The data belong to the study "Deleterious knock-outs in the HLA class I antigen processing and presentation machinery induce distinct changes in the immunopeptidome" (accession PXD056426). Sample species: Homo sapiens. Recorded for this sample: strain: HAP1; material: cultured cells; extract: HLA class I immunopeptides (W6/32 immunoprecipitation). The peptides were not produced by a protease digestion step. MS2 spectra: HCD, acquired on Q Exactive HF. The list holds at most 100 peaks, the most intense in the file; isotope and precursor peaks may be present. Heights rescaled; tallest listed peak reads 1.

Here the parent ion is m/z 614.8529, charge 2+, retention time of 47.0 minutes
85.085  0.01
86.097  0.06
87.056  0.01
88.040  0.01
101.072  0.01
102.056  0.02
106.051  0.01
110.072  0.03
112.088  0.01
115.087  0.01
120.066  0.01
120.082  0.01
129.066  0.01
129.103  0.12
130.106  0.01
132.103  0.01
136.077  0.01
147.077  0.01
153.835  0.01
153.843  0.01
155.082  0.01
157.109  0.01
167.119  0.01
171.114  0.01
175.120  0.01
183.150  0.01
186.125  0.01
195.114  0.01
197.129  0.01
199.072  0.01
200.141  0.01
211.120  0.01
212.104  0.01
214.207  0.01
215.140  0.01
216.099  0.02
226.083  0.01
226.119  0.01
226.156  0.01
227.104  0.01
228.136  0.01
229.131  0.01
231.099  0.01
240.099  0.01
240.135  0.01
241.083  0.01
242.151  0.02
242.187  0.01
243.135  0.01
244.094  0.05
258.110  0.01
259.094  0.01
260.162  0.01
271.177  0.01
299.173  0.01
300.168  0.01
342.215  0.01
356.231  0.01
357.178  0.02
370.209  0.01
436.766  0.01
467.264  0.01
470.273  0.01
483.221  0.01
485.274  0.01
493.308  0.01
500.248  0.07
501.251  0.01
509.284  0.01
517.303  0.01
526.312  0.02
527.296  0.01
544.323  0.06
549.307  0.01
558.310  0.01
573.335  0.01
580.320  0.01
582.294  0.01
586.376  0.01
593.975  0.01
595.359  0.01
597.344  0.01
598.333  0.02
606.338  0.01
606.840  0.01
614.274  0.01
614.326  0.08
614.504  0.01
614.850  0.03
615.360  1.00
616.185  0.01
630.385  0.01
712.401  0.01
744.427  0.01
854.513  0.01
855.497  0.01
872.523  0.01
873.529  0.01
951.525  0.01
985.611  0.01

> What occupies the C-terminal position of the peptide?
Leucine or isoleucine, symbol L/I.

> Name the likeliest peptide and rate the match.
* NEIKNLKEQL 99%

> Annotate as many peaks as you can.
132.10 is y1; 260.16 is y2; 517.30 is y4; 630.39 is y5; 744.43 is y6; 872.52 is y7; 436.77 is y7++; 985.61 is y8; 493.31 is y8++; 244.09 is b2; 357.18 is b3; 485.27 is b4; 712.40 is b6; 549.31 is b9++; 242.15 is y2-H2O; 243.14 is y2-NH3; 854.51 is y7-H2O; 855.50 is y7-NH3; 226.08 is b2-H2O; 467.26 is b4-H2O; 582.29 is b5-NH3; 951.53 is b8-H2O; 87.06 is a1; 216.10 is a2; 606.34 is precursor-NH3++; 614.85 is precursor++; 356.23 is internal IKN; 86.10 is imm. L/I; 101.07 is imm. Q; 102.06 is imm. E; 606.84 is precursor-NH3++ isotope; 873.53 is y7 isotope

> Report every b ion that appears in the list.
b2, b3, b4, b6 and b9.

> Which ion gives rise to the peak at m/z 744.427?
The ion at m/z 744.427 is y6, corresponding to the last 6 residues (NLKEQL), charge 1+.

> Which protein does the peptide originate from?
E3 ubiquitin-protein ligase DZIP3 (DZIP3, Q86Y13), residues 818 to 827.